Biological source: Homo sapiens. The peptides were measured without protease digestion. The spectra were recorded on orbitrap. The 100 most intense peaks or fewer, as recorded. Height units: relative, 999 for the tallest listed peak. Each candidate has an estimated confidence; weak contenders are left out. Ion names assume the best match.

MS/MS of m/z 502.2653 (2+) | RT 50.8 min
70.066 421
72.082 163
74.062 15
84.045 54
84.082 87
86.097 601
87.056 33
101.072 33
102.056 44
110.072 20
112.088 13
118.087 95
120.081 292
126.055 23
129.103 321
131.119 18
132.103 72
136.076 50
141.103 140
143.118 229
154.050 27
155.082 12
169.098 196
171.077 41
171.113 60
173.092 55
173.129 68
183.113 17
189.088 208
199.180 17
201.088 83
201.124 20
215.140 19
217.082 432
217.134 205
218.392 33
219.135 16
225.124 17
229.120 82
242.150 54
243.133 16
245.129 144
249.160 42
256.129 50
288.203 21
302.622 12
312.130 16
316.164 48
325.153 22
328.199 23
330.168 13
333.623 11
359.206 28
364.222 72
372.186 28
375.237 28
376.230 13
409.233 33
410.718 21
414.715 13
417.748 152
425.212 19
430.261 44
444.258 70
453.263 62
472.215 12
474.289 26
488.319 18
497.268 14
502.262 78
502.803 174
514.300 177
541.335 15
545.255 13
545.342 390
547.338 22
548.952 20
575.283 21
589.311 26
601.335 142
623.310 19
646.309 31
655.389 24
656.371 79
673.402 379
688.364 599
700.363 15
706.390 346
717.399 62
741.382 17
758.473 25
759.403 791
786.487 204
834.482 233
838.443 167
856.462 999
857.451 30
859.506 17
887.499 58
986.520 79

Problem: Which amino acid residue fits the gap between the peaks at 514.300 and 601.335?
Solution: The difference is 87.035, which corresponds to serine (S), residue mass 87.032.

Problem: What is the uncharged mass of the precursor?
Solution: The neutral mass is 1002.516 Da, from (m/z − 1.00728) × 2.

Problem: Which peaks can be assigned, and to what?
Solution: [(132.103, "y1"), (288.203, "y2"), (514.300, "y4"), (601.335, "y5"), (688.364, "y6"), (759.403, "y7"), (856.462, "y8"), (245.129, "b2"), (316.164, "b3"), (497.268, "y4-NH3"), (741.382, "y7-H2O"), (838.443, "y8-H2O"), (472.215, "b5-H2O"), (217.134, "a2"), (502.262, "prec^2"), (141.103, "int(PA-CO)"), (169.098, "int(PA)"), (256.129, "int(PAS)"), (70.066, "P immonium"), (84.045, "E-H2O immonium"), (86.097, "L/I immonium"), (102.056, "E immonium"), (112.088, "R-NH3 immonium"), (120.081, "F immonium")]

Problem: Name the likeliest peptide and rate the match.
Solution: FPASSPERL, probability 0.99

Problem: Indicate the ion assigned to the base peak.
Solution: m/z 856.462 is due to y8, that is, the last 8 residues (PASSPERL), charge 1+.